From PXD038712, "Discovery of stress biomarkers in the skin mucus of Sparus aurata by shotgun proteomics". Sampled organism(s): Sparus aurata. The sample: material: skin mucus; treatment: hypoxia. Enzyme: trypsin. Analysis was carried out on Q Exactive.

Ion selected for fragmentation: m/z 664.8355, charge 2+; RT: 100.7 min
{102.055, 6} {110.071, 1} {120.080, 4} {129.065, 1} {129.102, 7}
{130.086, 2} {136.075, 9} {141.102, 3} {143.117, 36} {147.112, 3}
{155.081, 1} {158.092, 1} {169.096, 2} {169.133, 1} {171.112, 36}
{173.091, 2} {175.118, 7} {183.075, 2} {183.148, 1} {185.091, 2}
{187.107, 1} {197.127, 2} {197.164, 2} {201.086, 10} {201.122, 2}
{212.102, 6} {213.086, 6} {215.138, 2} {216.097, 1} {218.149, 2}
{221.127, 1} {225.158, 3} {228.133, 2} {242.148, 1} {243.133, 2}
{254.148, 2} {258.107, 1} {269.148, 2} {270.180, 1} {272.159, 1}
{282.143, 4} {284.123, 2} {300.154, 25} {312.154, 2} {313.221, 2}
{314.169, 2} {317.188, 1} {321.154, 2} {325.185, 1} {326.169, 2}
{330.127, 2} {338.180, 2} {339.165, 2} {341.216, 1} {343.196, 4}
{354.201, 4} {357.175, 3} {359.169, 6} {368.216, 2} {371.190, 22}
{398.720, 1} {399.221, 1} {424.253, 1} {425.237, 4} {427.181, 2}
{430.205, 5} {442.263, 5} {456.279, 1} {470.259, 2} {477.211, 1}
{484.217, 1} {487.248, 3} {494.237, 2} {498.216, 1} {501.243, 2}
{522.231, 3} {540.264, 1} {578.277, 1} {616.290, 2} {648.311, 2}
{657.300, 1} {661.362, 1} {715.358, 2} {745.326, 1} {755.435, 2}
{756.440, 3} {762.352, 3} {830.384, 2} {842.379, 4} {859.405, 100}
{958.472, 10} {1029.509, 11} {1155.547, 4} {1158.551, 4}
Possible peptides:
1. GLEAVPNFYYR (confidence 0.99)
Formula: C63H89N15O17
Calculated mass: 1327.6561 Da
Mass error: +0.3 ppm
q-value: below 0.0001
Observed mass: 1327.656 Da
Order taken from the database: G1-L2
Annotated peaks:
102.055	immonium E
120.080	immonium F
136.075	immonium Y
143.117	a2
158.092	y1-NH3
169.133	int(VP-CO)
171.112	b2
173.091	int(EA-CO)
175.118	y1
183.075	int(EA-H2O)
197.127	int(VP)
201.086	int(EA)
212.102	int(PN)
215.138	int(LE-CO)
243.133	int(LE)
272.159	a3
282.143	b3-H2O
300.154	b3
314.169	int(LEA)
321.154	y2-NH3
338.180	y2
343.196	a4
359.169	int(PNF)
371.190	b4
430.205	y6++
442.263	a5
470.259	b5
484.217	y3-NH3
501.243	y3
522.231	int(PNFY)
648.311	y4
745.326	y5-NH3
762.352	y5
842.379	y6-NH3
859.405	y6
958.472	y7
1029.509	y8
1158.551	y9
Probably co-isolated: APDVDIKVPDIDVEGPDAK [z=3] - y1 147.112, b2 169.096, y2 218.149, b3 284.123, y5 487.248, b5 498.216, y6 616.290, y7 715.358, y8 830.384, y11 1155.547